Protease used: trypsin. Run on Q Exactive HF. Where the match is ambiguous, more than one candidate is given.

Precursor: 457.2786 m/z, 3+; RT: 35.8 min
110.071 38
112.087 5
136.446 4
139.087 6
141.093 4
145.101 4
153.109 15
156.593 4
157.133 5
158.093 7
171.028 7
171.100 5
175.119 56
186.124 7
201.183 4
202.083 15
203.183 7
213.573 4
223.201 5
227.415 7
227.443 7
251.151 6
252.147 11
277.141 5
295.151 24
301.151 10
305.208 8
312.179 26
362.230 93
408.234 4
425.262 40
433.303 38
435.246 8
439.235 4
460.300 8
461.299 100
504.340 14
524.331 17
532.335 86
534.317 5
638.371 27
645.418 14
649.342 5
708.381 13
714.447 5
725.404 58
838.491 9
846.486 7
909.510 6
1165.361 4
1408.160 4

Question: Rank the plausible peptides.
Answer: [+304.2054]-GVALSNVIHR (almost certain, 99%)

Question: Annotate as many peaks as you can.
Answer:
110.07,imm(H)
112.09,imm(R-NH3)
156.59,y(2)++
158.09,y(1)-NH3
175.12,y(1)
202.08,internal-SN
251.15,internal-IH
295.15,y(2)-NH3
301.15,internal-SNV
312.18,y(2)
362.23,b(1)
408.23,y(3)-NH3
425.26,y(3)
433.30,a(2)
461.30,b(2)
504.34,a(3)
524.33,y(4)
532.34,b(3)
638.37,y(5)
645.42,b(4)
708.38,y(6)-NH3
714.45,b(5)-H2O
725.40,y(6)
838.49,y(7)
846.49,b(6)
909.51,y(8)

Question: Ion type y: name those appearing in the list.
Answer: y1, y2, y3, y4, y5, y6, y7 and y8.

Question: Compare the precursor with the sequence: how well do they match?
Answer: The computed m/z is 457.2788; the error is therefore -0.3 ppm.

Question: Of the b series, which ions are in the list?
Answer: b1, b2, b3, b4 and b6.